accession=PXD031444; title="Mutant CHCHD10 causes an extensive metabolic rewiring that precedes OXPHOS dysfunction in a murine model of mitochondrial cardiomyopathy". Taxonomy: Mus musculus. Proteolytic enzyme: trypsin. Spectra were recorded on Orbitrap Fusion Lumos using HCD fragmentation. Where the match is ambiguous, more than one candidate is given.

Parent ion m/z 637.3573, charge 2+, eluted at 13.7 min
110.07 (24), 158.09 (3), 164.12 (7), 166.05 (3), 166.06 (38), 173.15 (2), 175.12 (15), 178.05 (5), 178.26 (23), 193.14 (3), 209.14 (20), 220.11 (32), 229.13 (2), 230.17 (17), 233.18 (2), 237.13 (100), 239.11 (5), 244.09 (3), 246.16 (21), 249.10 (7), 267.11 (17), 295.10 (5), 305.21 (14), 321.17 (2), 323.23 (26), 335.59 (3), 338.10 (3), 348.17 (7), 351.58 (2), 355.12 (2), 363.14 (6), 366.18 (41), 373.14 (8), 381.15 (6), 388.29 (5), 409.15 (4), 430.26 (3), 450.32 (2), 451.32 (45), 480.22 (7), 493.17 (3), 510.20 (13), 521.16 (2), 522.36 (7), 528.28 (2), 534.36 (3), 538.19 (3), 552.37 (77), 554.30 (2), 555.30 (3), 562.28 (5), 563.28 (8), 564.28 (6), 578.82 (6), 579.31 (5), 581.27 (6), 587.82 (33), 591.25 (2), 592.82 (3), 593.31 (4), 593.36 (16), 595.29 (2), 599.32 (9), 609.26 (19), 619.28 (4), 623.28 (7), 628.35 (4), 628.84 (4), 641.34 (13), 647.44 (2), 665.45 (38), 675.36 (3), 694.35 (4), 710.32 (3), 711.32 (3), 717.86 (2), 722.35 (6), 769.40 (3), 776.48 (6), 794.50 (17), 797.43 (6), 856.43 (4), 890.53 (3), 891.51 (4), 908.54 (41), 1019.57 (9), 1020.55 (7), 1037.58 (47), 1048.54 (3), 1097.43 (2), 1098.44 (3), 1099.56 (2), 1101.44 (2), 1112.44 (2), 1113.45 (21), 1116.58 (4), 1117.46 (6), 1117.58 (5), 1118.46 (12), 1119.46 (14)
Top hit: VHENEITK[TMTpro] - high
Mods: a TMTpro tag on K8 | Formula: C49[13C]7H93N13[15N]2O18 | Monoisotopic mass: 1272.6999 Da | Mass error: +0.2 ppm | Intensity explained: 61% | Bonds covered: 7 of 7 | Protein match: Decorin (Dcn, P28654) | Species: Mus musculus | Observed mass: 1272.700 Da
Interpreted peaks:
110.07  imm(H)
209.14  a_2
237.13  b_2
239.11  HE-CO internal
244.09  EN internal
249.10  HE-H2O internal
267.11  HE internal
305.21  cleaved tag
348.17  b_3-H2O
355.12  ENE-H2O internal
363.14  HEN-H2O internal
366.18  b_3
373.14  ENE internal
381.15  HEN internal
451.32  y_1
480.22  b_4
510.20  HENE internal
534.36  y_2-H2O
552.37  y_2
578.82  y_7-H2O^2
579.31  y_7-NH3^2
581.27  a_5
587.82  y_7^2
591.25  b_5-H2O
609.26  b_5
628.35  p-H2O^2
628.84  p-NH3^2
647.44  y_3-H2O
665.45  y_3
694.35  a_6
722.35  b_6
776.48  y_4-H2O
794.50  y_4
890.53  y_5-H2O
891.51  y_5-NH3
908.54  y_5
1019.57  y_6-H2O
1020.55  y_6-NH3
1037.58  y_6